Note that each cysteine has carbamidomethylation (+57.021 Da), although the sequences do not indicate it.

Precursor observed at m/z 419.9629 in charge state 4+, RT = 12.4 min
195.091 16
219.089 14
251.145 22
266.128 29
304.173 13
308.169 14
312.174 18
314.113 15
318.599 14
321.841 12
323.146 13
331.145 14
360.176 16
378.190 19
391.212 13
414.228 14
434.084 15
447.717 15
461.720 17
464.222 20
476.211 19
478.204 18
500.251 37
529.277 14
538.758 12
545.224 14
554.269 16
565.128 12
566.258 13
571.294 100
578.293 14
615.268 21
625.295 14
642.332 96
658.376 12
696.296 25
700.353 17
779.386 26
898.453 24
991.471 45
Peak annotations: 308.169 is b3 | 312.174 is y2 | 447.717 is y8^2 | 500.251 is y4 | 554.269 is y5-17 | 571.294 is y5 | 625.295 is y6-17 | 642.332 is y6 | 779.386 is y7 | 898.453 is b9 | 991.471 is y9
Putative peptide: IGHIAGHPDHAASTHR (0.99)
Mods: none
Elemental formula: C71H109N27O21
Bonds covered: 8 of 15
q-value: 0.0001
Protein match: LacI-family transcriptional regulator (CCNA_01020, A0A0H3C5A4)
Protein positions: 181-196
Protein's organism: Caulobacter vibrioides
Measured neutral mass: 1675.822 Da

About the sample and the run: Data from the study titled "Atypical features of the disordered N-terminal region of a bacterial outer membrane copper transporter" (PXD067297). Sampled organism(s): Caulobacter vibrioides NA1000. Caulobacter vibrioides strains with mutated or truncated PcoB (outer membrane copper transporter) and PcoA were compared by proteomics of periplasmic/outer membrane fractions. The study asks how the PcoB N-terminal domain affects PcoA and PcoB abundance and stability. The sample: strain: NA1000; medium: PYE. Enzyme used for proteolysis: trypsin. Measurements were performed with timsTOF Pro as the instrument.